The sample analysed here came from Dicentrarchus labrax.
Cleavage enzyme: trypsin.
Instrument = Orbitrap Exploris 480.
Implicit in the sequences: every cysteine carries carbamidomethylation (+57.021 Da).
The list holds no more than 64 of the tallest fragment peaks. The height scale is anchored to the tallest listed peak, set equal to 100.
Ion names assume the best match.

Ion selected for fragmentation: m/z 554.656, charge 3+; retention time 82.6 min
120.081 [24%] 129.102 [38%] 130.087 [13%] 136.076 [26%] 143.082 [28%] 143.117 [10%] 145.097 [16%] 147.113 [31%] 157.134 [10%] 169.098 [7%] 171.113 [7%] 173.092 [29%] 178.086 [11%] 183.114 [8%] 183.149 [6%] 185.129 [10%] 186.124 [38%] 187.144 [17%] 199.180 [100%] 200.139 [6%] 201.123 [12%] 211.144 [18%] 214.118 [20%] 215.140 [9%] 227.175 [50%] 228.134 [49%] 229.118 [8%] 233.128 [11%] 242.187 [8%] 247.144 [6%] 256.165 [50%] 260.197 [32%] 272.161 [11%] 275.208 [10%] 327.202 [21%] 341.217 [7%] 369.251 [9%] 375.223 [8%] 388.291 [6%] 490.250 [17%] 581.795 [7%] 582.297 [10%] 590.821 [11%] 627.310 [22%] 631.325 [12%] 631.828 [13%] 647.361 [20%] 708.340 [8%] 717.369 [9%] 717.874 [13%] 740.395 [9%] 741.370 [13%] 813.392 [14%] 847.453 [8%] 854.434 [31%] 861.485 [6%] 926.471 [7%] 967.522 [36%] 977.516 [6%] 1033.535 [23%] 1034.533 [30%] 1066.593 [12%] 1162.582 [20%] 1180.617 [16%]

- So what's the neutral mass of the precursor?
  The value is 1660.946 Da, the product of (m/z − 1.00728) and 3.

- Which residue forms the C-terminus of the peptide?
  Residue: lysine (K).

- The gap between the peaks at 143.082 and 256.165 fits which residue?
  The residue matching the gap of 113.083 is leucine or isoleucine (L/I), residue mass 113.084.

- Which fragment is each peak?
  147.113 → y1
260.197 → y2
375.223 → y3
490.250 → y4
627.310 → y5
740.395 → y6
854.434 → y7
967.522 → y8
1066.593 → y9
590.821 → y10²⁺
647.361 → y11²⁺
143.082 → b2
256.165 → b3
369.251 → b4
129.102 → y1-H2O
130.087 → y1-NH3
242.187 → y2-H2O
327.202 → int. LNV
341.217 → int. ILN

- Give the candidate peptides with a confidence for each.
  {"AALILNVINLHDDLK": "99%"}
Probably mixed in: ILTAVEGDCDVVLKK [z=3] - b2 227.175, y2 275.208, y3 388.291, y7 861.485, y9 1033.535, y10 1162.582